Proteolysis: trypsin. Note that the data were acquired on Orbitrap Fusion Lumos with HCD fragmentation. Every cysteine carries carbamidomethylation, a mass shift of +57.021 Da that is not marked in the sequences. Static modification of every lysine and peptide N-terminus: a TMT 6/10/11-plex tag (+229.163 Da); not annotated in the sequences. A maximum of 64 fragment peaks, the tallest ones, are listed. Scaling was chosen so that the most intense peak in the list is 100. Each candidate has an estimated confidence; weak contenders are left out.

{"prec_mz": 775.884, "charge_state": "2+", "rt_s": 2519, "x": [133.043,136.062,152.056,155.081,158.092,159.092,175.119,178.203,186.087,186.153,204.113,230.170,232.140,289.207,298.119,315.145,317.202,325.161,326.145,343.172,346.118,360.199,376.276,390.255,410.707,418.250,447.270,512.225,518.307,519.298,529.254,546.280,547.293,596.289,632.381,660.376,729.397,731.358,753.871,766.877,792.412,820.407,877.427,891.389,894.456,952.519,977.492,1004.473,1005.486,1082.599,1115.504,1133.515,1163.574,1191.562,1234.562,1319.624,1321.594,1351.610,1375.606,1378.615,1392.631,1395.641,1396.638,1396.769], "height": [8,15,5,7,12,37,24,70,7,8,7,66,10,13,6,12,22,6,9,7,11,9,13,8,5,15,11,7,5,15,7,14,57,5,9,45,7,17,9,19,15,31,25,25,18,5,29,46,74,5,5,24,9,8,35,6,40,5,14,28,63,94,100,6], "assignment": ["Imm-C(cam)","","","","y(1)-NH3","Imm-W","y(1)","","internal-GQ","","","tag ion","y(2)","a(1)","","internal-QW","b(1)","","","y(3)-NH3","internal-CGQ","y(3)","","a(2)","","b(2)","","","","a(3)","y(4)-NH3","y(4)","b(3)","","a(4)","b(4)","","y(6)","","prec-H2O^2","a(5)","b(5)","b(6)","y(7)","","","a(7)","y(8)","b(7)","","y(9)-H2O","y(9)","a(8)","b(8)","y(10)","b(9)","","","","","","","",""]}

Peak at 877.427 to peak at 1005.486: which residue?
A residue mass of 128.059, that of glutamine (Q), matches the observed gap of 128.059.

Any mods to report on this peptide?
Nope.

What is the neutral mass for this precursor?
That works out to 1549.753 Da: (m/z − 1.00728) × 2.

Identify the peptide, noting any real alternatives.
STELCGQWQGR
Est. probability: 0.99

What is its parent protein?
Phosphatidylcholine-sterol acyltransferase (Lcat, P16301), residues 376 to 386.